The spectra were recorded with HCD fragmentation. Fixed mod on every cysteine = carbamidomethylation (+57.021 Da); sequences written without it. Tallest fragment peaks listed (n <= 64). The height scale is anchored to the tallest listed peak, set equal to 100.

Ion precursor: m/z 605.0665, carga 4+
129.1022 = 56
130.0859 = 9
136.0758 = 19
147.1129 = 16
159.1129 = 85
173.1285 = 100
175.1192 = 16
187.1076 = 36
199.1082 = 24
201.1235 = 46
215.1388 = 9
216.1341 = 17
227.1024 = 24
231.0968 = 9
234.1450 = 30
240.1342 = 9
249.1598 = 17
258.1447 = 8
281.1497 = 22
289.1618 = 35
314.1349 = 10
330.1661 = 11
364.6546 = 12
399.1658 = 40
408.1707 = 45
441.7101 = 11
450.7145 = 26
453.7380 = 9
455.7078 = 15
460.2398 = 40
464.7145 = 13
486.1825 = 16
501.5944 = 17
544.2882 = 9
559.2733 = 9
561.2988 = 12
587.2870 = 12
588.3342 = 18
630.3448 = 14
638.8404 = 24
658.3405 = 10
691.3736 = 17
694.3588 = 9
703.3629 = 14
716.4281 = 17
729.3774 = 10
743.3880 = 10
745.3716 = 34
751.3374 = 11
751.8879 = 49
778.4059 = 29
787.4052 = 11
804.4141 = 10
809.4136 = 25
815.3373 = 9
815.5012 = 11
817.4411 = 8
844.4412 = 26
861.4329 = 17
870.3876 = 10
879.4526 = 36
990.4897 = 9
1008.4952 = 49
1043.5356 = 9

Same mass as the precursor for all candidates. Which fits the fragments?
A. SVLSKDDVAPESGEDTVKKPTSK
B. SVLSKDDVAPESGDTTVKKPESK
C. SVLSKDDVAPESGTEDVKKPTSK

B = SVLSKDDVAPESGDTTVKKPESK. How many b and y ions does each candidate match? 11 for A, 15 for B and 11 for C.

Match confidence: 99%
Ions assigned:
129.1022,y1-H2O
130.0859,y1-NH3
147.1129,y1
159.1129,a2
187.1076,b2
216.1341,y2-H2O
234.1450,y2
249.1598,b5-H2O++
314.1349,PES internal
460.2398,y4
486.1825,PESGD internal
501.5944,y14+++
588.3342,y5
630.3448,b6
638.8404,y12++
694.3588,y13-H2O++
703.3629,y13++
716.4281,y6
745.3716,b7
751.8879,y14++
778.4059,y15-H2O++
787.4052,y15++
815.5012,y7
844.4412,b8